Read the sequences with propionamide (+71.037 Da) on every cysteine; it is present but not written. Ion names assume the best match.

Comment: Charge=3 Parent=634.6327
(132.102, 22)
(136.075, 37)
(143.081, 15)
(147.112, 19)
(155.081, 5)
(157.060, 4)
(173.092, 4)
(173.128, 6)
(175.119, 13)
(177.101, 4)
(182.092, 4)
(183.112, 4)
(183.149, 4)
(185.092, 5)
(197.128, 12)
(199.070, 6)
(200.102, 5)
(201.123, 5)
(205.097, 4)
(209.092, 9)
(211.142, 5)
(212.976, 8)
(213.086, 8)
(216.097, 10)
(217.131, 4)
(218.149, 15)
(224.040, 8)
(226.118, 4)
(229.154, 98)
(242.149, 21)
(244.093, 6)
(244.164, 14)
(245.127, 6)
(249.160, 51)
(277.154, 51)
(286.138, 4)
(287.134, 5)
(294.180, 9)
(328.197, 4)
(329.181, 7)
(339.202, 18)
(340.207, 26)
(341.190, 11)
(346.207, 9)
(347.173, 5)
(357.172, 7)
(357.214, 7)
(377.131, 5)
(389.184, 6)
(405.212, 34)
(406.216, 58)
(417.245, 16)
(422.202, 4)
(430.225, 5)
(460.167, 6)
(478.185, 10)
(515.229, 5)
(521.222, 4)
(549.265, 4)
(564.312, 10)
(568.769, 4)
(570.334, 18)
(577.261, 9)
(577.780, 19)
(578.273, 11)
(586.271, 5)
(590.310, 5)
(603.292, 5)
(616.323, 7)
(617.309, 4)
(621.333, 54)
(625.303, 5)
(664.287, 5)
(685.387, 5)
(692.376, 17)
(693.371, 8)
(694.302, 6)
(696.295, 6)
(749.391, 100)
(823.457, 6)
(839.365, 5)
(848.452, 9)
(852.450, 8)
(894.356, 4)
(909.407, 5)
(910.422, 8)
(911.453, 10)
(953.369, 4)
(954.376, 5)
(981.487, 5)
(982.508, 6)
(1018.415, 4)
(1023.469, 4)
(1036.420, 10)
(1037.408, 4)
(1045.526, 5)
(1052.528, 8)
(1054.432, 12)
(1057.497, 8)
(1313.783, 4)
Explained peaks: 147.112 y1 +K | 218.149 y2 +A | 346.207 y3 +Q | 417.245 y4 +A | 564.312 y5 +F | 621.333 y6 +G | 692.376 y7 +A | 749.391 y8 +G | 848.452 y9 +V | 143.081 b2 +AA | 242.149 b3 +V | 357.172 b4 +N[Deamidated] | 577.261 b6 +GY | 664.287 b7 +S | 953.369 b10 +SSD | 1054.432 b11 +T | 201.123 y2-NH3 | 328.197 y3-H2O | 329.181 y3-NH3 | 1036.420 b11-H2O | 1037.408 b11-NH3 | 549.265 a6 | 286.138 internal AVN[Deamidated] | 347.173 internal FAQ | 377.131 internal SSSD | 136.075 immonium Y | 954.376 b10 isotope
Assignment: AAVN[Deamidated]GYSSSDTVGAGFAQAK
Probability correct: 98%
PTMs: deamidation on N4
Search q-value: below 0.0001
Protein: Heat shock 70 kDa protein 12A (HSPA12A, A0AAA9RXG1)
Protein positions: 278-297
Species: Bos taurus
Precursor neutral mass: 1900.876 Da
Order not fixed by the main ion series: G5-Y6, S8-D10

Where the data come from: Derived from Bos taurus. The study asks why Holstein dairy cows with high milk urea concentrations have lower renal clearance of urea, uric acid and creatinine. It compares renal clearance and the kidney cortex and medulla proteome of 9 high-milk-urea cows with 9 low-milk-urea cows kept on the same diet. Experimental condition: strain: German Holstein; material: kidney cortex and medulla; medium: total mixed ration, 15% crude protein. Protein digestion was performed with trypsin. The measurements were made on Q Exactive HF.